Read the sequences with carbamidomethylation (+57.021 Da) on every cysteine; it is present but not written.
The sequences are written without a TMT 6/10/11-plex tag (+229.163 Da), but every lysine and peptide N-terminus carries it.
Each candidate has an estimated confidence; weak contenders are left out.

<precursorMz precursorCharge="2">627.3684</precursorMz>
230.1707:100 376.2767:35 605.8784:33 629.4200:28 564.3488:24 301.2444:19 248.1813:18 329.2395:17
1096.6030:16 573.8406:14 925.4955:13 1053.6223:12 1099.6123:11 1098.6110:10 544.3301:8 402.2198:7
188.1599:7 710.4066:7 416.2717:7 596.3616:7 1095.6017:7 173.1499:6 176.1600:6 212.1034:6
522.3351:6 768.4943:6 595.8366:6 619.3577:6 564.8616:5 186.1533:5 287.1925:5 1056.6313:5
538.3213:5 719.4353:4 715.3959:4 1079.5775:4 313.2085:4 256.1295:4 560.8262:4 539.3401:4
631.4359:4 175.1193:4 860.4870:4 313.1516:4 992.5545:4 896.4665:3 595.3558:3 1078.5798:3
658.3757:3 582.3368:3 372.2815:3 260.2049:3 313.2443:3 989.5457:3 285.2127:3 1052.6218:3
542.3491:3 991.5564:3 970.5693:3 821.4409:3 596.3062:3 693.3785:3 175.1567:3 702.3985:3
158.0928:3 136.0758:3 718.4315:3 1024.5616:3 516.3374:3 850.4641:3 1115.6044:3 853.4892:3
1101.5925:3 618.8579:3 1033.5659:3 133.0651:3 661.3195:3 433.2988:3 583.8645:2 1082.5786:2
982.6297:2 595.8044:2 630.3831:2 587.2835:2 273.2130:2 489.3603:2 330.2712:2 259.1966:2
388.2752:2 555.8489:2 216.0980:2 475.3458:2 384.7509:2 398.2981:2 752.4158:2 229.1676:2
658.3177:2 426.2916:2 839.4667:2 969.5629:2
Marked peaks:
- 230.1707: cleaved tag
- 376.2767: y1
- 301.2444: a1
- 329.2395: b1
- 925.4955: y6
- 544.3301: b3
- 710.4066: y4
- 416.2717: b2
- 596.3616: y3
- 715.3959: b5
- 539.3401: y2
- 658.3757: b4
- 821.4409: y5-17
- 693.3785: y4-17
- 136.0758: immonium Y
- 516.3374: a3
- 618.8579: prec-17(2+)
- 630.3831: a4
- 388.2752: a2
Suggested sequence: VSQNGYK
Confidence in the match: 0.99
Calculated mass: 1252.7181 Da
Explained intensity: 37%
Cleavages seen: 6 of 6
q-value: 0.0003
Taxon: Mus musculus
Order not shown by the fragments: none

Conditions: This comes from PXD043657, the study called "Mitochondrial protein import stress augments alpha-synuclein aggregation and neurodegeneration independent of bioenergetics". Species of origin: Mus musculus. Sample conditions: material: spinal cord, Triton X-100 insoluble fraction; extract: 0.5% Triton X-100 insoluble fraction. The proteins underwent trypsin digestion. What were the spectra measured on? Orbitrap Fusion Lumos.